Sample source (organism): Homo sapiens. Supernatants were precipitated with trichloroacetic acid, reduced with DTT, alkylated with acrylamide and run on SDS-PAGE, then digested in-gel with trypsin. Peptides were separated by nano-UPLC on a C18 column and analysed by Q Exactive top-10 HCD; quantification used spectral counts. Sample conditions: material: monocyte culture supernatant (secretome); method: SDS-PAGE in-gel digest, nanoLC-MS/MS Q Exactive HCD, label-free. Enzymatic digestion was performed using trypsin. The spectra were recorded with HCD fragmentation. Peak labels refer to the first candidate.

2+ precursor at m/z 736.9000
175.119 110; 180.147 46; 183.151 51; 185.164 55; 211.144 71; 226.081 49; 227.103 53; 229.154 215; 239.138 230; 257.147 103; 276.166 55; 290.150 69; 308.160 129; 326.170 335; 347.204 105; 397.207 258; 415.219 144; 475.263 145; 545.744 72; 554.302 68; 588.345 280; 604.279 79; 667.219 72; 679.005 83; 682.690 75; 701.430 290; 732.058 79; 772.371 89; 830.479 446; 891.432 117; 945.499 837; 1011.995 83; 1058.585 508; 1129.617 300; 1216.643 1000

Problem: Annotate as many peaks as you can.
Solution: 175.119: y1 +R | 276.166: y2 +T | 347.204: y3 +A | 475.263: y4 +Q | 588.345: y5 +L | 701.430: y6 +L | 830.479: y7 +E | 945.499: y8 +D | 1058.585: y9 +L | 1129.617: y10 +A | 1216.643: y11 +S | 257.147: b2 +(ac)-LT | 415.219: b4 +SA | 772.371: b7 +LDE | 239.138: b2-H2O | 326.170: b3-H2O | 397.207: b4-H2O | 229.154: a2

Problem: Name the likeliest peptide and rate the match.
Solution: {"(ac)-LTSALDELLQATR": 0.99}

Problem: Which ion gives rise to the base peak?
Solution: The annotation at m/z 1216.643 is y11, which stands for the last 11 residues (SALDELLQATR), charge 1+.

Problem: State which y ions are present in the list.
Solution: y1, y2, y3, y4, y5, y6, y7, y8, y9, y10 and y11.

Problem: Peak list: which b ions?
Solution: b2, b4 and b7.